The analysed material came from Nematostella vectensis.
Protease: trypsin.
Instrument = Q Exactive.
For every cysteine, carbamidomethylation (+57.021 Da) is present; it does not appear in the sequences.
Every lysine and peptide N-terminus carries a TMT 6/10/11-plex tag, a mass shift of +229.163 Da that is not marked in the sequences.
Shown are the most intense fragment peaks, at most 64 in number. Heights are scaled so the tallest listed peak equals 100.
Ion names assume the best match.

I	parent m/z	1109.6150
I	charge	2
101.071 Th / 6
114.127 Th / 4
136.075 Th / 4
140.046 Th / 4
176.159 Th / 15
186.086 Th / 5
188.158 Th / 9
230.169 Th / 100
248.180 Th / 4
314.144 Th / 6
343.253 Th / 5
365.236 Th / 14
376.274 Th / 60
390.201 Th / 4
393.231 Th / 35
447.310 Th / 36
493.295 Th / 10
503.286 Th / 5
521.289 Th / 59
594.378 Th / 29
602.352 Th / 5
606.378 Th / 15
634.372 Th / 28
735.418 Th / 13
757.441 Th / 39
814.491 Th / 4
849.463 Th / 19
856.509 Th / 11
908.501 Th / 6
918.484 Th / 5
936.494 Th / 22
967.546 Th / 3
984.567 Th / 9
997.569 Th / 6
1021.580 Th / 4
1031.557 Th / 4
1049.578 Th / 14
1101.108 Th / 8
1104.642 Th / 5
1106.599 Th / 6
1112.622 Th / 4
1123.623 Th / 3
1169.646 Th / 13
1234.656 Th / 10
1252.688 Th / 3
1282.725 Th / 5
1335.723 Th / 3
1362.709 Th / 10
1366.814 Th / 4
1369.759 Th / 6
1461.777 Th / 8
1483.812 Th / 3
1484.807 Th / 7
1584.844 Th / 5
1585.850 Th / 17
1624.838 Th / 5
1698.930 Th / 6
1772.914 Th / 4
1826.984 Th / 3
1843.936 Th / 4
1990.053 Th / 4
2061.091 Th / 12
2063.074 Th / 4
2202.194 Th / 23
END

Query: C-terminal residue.
K (lysine).

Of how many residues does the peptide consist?
It has 15 residues.

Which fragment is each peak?
230.169 intact tag, 376.274 y1, 521.289 b2, 757.441 y4, 447.310 y2, 393.231 b1, 594.378 y3, 634.372 b3, 936.494 b6, 849.463 b5, 606.378 a3, 365.236 a1, 1049.578 b7, 735.418 b4, 1169.646 y8, 856.509 y5, 1234.656 b9, 1362.709 b10, 493.295 a2, 984.567 y6, 1101.108 p-NH3(2+), 1461.777 b11, 1369.759 y10, 314.144 int GQQ, 1106.599 b8, 908.501 a6, 101.071 Q immonium, 186.086 int GQ, 1584.844 y12, 918.484 b6-H2O, 1282.725 y9, 1624.838 b12, 1021.580 a7, 1112.622 y7, 136.075 Y immonium, 967.546 y6-NH3, 1483.812 y11

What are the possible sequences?
YQITNSLGQQVYFAK
Confidence in the match: 0.99

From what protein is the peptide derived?
Phospholipid scramblase (NEMVEDRAFT_v1g194606, A7SXP9), residues 44 to 58.